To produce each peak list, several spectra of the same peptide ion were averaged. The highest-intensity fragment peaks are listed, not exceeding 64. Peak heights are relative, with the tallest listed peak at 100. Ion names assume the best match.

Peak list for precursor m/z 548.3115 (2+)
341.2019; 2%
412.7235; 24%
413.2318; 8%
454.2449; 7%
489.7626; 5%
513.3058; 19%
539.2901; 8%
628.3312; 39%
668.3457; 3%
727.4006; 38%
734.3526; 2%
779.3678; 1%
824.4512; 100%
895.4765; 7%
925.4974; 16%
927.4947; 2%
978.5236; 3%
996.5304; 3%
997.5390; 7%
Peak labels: 412.72: y7++ | 413.23: y7++ isotope | 454.24: y8-H2O++ | 489.76: y9-H2O++ | 513.31: y4 | 539.29: p-H2O++ | 628.33: y5 | 727.40: y6 | 925.50: y8 | 978.52: y9-H2O | 996.53: y9
Suggested sequence: VATPVDQLPR (prob. 0.99)
PTMs: none | Formula: C48H82N14O15 | Monoisotopic mass: 1094.6084 Da | Intensity explained: 58% | Backbone bonds with an ion: 6 of 9 | Order not fixed by the main ion series: Q7-R10

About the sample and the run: Taxonomy: Zea mays. Fragmentation method: CID.